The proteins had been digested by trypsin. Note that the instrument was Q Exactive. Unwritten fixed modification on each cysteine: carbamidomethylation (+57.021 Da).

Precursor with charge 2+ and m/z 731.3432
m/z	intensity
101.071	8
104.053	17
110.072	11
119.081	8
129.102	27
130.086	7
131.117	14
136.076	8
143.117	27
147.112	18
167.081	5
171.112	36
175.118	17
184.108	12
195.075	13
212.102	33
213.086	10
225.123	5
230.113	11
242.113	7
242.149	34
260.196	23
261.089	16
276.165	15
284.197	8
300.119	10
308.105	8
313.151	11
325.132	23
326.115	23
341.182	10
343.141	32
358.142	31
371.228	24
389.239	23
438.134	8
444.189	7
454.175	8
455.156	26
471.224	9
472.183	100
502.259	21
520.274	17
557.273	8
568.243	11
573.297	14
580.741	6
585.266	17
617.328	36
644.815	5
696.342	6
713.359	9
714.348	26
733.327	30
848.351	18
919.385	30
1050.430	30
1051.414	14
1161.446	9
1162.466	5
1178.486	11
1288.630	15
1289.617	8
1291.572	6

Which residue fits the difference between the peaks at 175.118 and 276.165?
The match is threonine (T): gap 101.047, residue mass 101.048.

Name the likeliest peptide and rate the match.
AVLQMADCAPETR
Assignment confidence: 0.99

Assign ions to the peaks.
101.071 Imm-Q, 104.053 Imm-M, 143.117 a2, 171.112 b2, 175.118 y1, 276.165 y2, 284.197 b3, 502.259 y4, 573.297 y5, 580.741 y10-H2O 2+, 733.327 y6, 848.351 y7, 919.385 y8, 1050.430 y9, 1178.486 y10, 1291.572 y11

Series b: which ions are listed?
b2 and b3.